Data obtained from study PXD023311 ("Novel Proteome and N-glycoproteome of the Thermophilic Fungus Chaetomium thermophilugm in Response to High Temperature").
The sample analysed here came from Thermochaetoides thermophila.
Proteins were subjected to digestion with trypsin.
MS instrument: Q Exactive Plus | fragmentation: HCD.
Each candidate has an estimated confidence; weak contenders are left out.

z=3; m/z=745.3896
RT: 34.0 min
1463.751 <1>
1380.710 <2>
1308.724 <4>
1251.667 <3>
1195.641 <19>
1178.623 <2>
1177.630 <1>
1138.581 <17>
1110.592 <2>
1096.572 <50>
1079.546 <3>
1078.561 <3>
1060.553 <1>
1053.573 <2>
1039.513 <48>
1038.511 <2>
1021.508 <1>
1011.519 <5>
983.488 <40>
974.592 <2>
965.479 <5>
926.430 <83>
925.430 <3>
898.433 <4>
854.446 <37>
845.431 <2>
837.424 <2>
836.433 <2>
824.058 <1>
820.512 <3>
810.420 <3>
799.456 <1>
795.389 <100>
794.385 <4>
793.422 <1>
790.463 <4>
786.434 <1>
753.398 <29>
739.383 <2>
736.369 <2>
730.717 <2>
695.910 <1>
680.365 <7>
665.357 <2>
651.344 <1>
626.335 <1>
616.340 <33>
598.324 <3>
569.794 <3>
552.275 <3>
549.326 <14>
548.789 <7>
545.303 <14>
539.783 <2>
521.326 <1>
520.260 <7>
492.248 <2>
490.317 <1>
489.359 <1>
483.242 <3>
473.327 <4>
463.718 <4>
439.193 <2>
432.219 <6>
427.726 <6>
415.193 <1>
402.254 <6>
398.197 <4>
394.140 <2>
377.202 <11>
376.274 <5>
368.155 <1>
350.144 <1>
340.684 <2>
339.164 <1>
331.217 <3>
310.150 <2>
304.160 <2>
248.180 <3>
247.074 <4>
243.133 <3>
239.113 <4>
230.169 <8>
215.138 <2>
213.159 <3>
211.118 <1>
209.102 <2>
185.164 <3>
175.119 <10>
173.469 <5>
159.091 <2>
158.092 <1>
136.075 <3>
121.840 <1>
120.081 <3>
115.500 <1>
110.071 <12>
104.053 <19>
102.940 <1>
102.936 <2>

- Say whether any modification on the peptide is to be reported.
  Yes, namely a TMT 6/10/11-plex tag on the N-terminus.

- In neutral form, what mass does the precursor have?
  That works out to 2233.147 Da: (m/z − 1.00728) × 3.

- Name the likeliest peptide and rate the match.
  (+229.16)-TAFMDMLVLETHAIQER 99%

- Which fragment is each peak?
  795.39 b5, 926.43 b6, 1096.57 y9, 1039.51 b7, 983.49 y8, 854.45 y7, 616.34 y5, 753.40 y6, 1195.64 y10, 104.05 imm. M, 1138.58 b8, 545.30 y4, 549.33 b3, 110.07 imm. H, 377.20 y6²⁺, 175.12 y1, 230.17 whole tag, 680.37 b4, 548.79 y9²⁺, 432.22 y3, 427.73 y7²⁺, 402.25 b2, 965.48 y8-H2O, 1011.52 a7, 247.07 internal MD, 1308.72 y11, 898.43 a6, 239.11 internal TH, 213.16 internal LV, 120.08 imm. F, 1079.55 y9-NH3, 185.16 internal LV-CO, 1251.67 b9, 483.24 y8-H2O²⁺, 598.32 y10²⁺, 243.13 internal LE, 331.22 b1, 1078.56 y9-H2O, 739.38 p-H2O³⁺, 304.16 y2, 845.43 b13²⁺, 1380.71 b10, 310.15 internal THA, 736.37 y6-NH3, 837.42 y7-NH3, 439.19 internal ETHA, 215.14 internal LE-CO, 836.43 y7-H2O, 492.25 y8²⁺, 209.10 internal HA, 539.78 y9-H2O²⁺, 1178.62 y10-NH3, 394.14 internal FMD, 1110.59 a8, 1021.51 b7-H2O, 415.19 y3-NH3, 211.12 internal TH-CO, 350.14 internal ETH-H2O, 158.09 y1-NH3, 521.33 a3, 1177.63 y10-H2O, 1463.75 b11-H2O, 368.16 internal ETH

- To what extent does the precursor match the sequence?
  The mass error is +1.4 ppm, as the calculated m/z is 745.3885.

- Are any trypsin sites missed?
  No missed cleavages.

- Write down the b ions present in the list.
  b1, b2, b3, b4, b5, b6, b7, b8, b9, b10 and b13.